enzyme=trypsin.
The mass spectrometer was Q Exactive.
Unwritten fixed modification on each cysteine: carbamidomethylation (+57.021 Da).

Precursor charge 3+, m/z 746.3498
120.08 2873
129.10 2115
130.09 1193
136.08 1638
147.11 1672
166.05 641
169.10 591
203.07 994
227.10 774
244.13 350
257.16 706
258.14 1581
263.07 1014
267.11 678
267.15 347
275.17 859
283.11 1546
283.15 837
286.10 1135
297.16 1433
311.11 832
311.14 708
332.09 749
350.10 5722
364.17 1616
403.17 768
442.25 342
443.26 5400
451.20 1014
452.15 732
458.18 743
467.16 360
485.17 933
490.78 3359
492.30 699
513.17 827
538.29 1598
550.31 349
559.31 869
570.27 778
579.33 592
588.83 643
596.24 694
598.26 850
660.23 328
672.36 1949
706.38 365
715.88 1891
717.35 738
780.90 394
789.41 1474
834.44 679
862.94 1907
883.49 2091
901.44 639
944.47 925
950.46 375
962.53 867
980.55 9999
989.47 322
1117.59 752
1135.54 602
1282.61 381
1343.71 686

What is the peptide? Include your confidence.
SDM[Oxidation]YFFSPEHPPLTEPAQK
Estimated confidence: very strong

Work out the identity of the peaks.
147.11 → y1
275.17 → y2
443.26 → y4
883.49 → y8
442.25 → y8++
980.55 → y9
490.78 → y9++
1117.59 → y10
559.31 → y10++
1343.71 → y12
672.36 → y12++
715.88 → y13++
789.41 → y14++
862.94 → y15++
944.47 → y16++
203.07 → b2
350.10 → b3
513.17 → b4
660.23 → b5
129.10 → y1-H2O
130.09 → y1-NH3
257.16 → y2-H2O
258.14 → y2-NH3
962.53 → y9-H2O
550.31 → y10-H2O++
780.90 → y14-NH3++
286.10 → b3-CH4SO
332.09 → b3-H2O
596.24 → b5-CH4SO
485.17 → a4
169.10 → int(PA)
227.10 → int(PE)
263.07 → int(DM[Oxidation])
267.11 → int(EH)
283.11 → int(M[Oxidation]Y-CO)
283.15 → int(YF-CO)
297.16 → int(PAQ)
311.11 → int(M[Oxidation]Y)
311.14 → int(YF)
364.17 → int(PEH)
451.20 → int(SPEH)
458.18 → int(M[Oxidation]YF)
538.29 → int(PPLTE)
120.08 → F immonium
136.08 → Y immonium

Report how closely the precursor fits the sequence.
That is an error of +5.8 ppm, since the calculated m/z is 746.3455.